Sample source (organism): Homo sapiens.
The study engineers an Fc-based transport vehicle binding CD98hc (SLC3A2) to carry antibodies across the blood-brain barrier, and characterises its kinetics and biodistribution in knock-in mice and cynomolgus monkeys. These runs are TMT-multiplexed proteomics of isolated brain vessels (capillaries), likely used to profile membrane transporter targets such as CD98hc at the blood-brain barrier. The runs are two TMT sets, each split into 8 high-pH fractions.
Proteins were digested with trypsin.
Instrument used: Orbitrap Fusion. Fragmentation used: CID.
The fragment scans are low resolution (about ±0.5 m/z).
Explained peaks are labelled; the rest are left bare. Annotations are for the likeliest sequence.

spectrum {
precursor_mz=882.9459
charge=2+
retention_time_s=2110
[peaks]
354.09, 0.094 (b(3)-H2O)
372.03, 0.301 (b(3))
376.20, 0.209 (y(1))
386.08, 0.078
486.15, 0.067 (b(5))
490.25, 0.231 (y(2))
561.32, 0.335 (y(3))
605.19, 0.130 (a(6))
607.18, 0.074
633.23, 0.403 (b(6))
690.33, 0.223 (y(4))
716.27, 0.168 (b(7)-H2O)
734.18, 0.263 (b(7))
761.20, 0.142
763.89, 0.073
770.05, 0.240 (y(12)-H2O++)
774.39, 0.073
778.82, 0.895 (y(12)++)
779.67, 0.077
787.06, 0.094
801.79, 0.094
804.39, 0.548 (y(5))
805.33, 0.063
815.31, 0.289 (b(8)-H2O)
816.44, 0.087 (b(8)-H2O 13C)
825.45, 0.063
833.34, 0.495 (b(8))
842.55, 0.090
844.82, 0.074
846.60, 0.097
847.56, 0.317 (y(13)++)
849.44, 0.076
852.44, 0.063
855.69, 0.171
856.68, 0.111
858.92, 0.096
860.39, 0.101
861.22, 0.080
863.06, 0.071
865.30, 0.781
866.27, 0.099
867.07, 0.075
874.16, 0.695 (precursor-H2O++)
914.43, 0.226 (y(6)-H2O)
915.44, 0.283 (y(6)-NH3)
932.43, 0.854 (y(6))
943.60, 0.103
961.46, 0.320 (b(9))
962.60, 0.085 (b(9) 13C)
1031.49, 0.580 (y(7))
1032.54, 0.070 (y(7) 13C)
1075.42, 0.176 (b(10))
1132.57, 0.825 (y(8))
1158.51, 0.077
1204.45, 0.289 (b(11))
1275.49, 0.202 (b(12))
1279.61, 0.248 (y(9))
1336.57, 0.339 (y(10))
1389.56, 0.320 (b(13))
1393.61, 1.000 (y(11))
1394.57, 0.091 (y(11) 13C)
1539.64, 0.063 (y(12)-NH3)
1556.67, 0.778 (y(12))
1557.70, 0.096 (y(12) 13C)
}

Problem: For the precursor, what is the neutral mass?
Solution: That works out to 1763.877 Da: (m/z − 1.00728) × 2.

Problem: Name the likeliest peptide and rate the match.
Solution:
  AHYGGFTVQNEANK(tmt)	99%

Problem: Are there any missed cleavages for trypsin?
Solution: No, none.